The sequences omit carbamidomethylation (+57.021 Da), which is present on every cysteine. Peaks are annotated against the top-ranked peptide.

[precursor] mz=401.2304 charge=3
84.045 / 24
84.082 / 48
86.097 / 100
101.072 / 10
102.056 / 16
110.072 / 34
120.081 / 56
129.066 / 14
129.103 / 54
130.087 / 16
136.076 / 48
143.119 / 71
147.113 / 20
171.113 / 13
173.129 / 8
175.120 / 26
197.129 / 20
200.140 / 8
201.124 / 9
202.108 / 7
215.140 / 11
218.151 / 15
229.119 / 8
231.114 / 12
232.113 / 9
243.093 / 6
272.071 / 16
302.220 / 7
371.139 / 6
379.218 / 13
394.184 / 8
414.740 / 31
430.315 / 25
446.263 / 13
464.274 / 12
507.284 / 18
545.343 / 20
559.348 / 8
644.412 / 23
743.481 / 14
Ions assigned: 175.120 [y1 +R]; 430.315 [y3 +K[Methyl]L]; 545.343 [y4 +D]; 644.412 [y5 +V]; 743.481 [y6 +V]; 171.113 [b2 +AV]; 507.284 [y8-H2O^2]; 143.119 [a2]; 84.045 [imm. Q-NH3]; 86.097 [imm. L/I]; 101.072 [imm. Q]
Sequence: AVQCVVDK[Methyl]LR
Conf.: 50%
Close rivals: AVQCVVDKLR[Methyl] (prob. 10%); another sequence or form (prob. 40%)
The fragments leave the site open.
Neutral mass: 1200.669 Da

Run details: Species listed for the study: Candidatus Kuenenia stuttgartensis and Candidatus Brocadia sapporoensis. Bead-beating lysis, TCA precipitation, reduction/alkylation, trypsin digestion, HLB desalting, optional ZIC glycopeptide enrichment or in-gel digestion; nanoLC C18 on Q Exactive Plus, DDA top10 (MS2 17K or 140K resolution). Sample details: material: enrichment culture biomass. The sample was digested using trypsin. Fragmentation technique: HCD.